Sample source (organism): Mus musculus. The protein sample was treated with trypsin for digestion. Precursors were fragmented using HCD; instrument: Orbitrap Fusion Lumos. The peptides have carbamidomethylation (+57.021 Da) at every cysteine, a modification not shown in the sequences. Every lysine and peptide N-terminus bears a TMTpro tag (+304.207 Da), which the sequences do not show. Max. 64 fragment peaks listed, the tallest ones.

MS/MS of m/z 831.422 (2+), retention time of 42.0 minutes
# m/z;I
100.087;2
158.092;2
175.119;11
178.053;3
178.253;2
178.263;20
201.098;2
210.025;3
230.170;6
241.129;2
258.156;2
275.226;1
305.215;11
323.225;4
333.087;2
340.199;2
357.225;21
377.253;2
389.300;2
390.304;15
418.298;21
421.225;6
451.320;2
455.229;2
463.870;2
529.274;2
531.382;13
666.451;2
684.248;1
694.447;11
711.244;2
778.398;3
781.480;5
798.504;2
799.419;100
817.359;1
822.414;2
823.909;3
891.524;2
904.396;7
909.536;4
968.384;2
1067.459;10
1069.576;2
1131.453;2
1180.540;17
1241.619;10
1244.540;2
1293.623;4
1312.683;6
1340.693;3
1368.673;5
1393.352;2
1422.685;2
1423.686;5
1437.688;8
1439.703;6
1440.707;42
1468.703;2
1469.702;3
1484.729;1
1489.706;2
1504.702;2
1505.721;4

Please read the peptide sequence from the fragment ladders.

With a charge of 2+, the precursor at m/z 831.422 amounts to 1660.829 Da as a neutral molecule.

y ladder, starting at 19.018 for water plus a proton, read from the C-terminus:
y1 175.119: +156.101 = R
y3 421.225: +246.106 = possibly M(+15.99) + V (order not shown)
y? 968.384: +547.159 = residues not identified by this step
y? 1131.453: +163.069 = Y
y? 1244.540: +113.087 = L/I
Spacing between the final y ion and MH+: 417.30 = L/I with the terminal +304.21

b series, N-terminal end first, starting from the mass of a proton (1.007):
b1 418.298: +417.291 = L/I with the terminal +304.21
b2 531.382: +113.084 = L/I
b3 694.447: +163.065 = Y
b4 781.480: +87.033 = S
b5 909.536: +128.056 = Q
b6 1069.576: +160.040 = C(+57.02)
b8 1241.619: +172.043 = possibly D + G (order not shown)
b9 1340.693: +99.074 = V
From the last b ion to the whole peptide (MH+, less water): 303.13 = possibly M(+15.99) + R (order not shown)

From b 1340.693, y 175.119 and the neutral mass: 147.03 = M(+15.99)

Partial sequence: LLYSQC(172.043 Da)VM[Oxidation]R. Each L may be isoleucine.

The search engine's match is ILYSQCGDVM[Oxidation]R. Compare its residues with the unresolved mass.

172.043 = GD (calculated 172.048)
The whole peptide comes to 1660.824 Da, against 1660.829 measured.

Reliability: high
Annotation: 175.119 y1; 421.225 y3; 968.384 y8; 1131.453 y9; 1244.540 y10; 418.298 b1; 531.382 b2; 694.447 b3; 781.480 b4; 909.536 b5; 1069.576 b6; 1241.619 b8; 1340.693 b9; 158.092 y1-NH3; 258.156 y2-CH4SO; 357.225 y3-CH4SO; 529.274 y5-CH4SO; 817.359 y7-CH4SO; 904.396 y8-CH4SO; 1067.459 y9-CH4SO; 1180.540 y10-CH4SO; 891.524 b5-H2O; 1469.702 b10-H2O; 390.304 a1; 666.451 a3; 1312.683 a9; 799.419 parent-CH4SO++; 822.414 parent-H2O++; 333.087 internal-CGD; 305.215 whole tag